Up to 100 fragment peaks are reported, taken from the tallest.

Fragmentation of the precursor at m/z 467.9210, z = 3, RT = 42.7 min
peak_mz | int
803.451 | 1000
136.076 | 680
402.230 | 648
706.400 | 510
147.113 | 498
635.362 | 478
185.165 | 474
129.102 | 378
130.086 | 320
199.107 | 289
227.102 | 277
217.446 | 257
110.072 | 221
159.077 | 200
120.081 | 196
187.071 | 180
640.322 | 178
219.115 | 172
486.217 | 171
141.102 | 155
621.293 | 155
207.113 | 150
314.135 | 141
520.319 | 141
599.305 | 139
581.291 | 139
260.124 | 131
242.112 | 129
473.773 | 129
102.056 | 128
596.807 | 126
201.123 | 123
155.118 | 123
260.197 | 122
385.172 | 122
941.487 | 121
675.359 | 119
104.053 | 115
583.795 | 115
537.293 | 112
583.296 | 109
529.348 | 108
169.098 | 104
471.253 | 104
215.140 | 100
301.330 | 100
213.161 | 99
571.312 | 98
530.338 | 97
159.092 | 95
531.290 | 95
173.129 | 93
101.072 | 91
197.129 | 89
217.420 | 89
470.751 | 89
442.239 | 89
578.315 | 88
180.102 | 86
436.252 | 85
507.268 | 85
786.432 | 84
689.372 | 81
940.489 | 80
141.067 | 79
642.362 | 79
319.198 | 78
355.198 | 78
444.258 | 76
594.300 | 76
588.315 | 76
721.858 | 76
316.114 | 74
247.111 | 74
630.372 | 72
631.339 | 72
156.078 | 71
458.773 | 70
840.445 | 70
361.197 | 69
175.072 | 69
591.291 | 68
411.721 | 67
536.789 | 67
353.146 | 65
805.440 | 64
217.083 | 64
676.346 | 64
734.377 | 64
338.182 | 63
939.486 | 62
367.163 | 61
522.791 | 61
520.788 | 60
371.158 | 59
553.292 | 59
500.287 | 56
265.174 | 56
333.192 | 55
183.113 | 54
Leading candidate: PESATLPAGFRQK [very strong]
Mods: none
Chemical formula: C62H100N18O19
Backbone bonds with an ion: 8 of 12
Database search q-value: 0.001
From protein: Tropomodulin-2 (Tmod2, Q9JKK7)
Residues: 41-53
Species: Mus musculus
Peptide ends: one end was not made by the enzyme
Stretches of unproven order: P1-E2, G9-Q12
Fragment ions: y(1) at 147.113; y(5) at 635.362; y(6) at 706.400; y(7) at 803.451; y(7)^2+ at 402.230; y(8)^2+ at 458.773; b(2) at 227.102; b(3) at 314.135; b(4) at 385.172; b(5) at 486.217; b(6) at 599.305; y(1)-H2O at 129.102; y(1)-NH3 at 130.086; y(6)-NH3 at 689.372; y(7)-NH3 at 786.432; y(9)-H2O^2+ at 500.287; b(4)-H2O at 367.163; b(6)-H2O at 581.291; a(2) at 199.107; a(6) at 571.312; internal-SAT-H2O at 242.112; internal-SAT at 260.124; internal-GFR at 361.197; imm Q at 101.072; imm E at 102.056; imm F at 120.081

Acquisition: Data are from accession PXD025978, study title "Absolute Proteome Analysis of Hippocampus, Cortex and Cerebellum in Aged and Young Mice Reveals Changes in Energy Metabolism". Sample: Mus musculus. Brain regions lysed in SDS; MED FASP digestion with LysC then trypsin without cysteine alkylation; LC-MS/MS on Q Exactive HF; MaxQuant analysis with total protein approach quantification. The sample: strain: C57BL/10J; extract: SDS lysate, MED FASP LysC and trypsin digest. Protein digestion was performed with trypsin. The peptide ions were fragmented by HCD; the mass spectrometer was Q Exactive HF.